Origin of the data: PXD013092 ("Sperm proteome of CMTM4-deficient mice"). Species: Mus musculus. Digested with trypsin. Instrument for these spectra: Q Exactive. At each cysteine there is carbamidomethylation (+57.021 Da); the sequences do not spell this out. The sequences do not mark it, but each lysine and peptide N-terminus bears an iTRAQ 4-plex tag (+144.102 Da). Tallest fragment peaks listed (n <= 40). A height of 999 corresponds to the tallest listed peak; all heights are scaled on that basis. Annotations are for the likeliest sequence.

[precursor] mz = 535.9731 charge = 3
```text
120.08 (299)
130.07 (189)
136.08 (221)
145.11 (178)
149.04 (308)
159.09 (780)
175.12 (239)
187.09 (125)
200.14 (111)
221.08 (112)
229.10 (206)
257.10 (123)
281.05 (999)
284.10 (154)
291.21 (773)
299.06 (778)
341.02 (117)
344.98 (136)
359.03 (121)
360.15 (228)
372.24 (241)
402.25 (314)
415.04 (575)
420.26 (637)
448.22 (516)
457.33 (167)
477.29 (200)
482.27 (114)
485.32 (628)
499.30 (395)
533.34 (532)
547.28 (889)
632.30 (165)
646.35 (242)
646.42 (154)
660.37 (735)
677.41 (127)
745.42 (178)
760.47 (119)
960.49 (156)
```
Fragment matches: y1 +K at 291.21, y2 +E at 420.26, y3 +L at 533.34, y4 +L at 646.42, y5 +N at 760.47, b3 +SSE at 448.22, b4 +V at 547.28, b5 +L at 660.37, b7 +WN at 960.49, y2-H2O at 402.25, W immonium at 159.09, cleaved tag at 145.11
Suggested sequence: SSEVLWNLLEK - 99%
Modified residues: only the fixed ones | Calculated mass: 1604.9017 Da | Precursor error: -2.7 ppm | Matched intensity: 44% | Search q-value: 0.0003 | Protein match: Cilia- and flagella-associated protein 69 (Cfap69, Q8BH53) | Species: Mus musculus | Observed mass: 1604.897 Da